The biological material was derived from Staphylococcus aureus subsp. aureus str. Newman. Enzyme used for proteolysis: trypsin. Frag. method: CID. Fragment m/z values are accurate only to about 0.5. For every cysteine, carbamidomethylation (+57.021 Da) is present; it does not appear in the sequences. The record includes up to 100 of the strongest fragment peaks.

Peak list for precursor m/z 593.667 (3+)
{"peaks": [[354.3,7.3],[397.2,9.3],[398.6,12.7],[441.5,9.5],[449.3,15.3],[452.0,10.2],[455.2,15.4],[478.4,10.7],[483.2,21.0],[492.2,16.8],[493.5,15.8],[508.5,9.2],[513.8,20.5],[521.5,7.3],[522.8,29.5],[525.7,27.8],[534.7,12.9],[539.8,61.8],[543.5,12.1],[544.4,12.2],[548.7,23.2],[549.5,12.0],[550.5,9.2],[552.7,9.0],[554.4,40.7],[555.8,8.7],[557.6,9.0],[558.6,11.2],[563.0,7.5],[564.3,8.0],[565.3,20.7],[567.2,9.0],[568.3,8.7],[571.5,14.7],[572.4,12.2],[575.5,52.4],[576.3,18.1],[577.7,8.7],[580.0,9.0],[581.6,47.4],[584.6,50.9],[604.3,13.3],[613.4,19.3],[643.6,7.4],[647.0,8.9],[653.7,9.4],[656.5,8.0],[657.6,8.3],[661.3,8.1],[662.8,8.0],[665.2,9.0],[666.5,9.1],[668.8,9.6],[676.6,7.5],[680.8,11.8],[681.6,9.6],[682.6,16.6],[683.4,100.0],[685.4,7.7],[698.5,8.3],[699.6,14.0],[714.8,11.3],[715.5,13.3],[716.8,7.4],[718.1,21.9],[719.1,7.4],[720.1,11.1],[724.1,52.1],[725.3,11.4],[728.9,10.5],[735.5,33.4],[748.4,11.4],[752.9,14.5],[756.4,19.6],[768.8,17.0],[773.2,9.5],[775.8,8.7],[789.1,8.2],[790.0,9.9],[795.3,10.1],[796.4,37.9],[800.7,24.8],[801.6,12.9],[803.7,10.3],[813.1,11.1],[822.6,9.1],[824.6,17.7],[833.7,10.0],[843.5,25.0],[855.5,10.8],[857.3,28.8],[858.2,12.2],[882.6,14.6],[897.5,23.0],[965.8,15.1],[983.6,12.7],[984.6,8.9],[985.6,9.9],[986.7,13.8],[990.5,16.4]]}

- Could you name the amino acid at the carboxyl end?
  K, that is, lysine.

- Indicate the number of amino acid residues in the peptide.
  Length: 16 residues.

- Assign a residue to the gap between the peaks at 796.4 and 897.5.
  The peaks are 101.1 apart, matching threonine (T) with residue mass 101.0.

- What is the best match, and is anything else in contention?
  IGLK[Label:13C(6)15N(2)]DSIFTIEVNGEK[Label:13C(6)15N(2)]
Confidence: near certain

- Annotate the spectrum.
  * 554.4 = y5
* 683.4 = y6
* 796.4 = y7
* 897.5 = y8
* 449.3 = y8(2+)
* 522.8 = y9(2+)
* 833.7 = y15(2+)
* 735.5 = b7
* 882.6 = b8
* 983.6 = b9
* 613.4 = b11(2+)
* 720.1 = b13(2+)
* 813.1 = b15(2+)
* 539.8 = b10-H2O(2+)
* 748.4 = y13(2+) or b14(2+)
* 984.6 = b9 13C

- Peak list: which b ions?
  b7, b8, b9, b11, b13 and b15.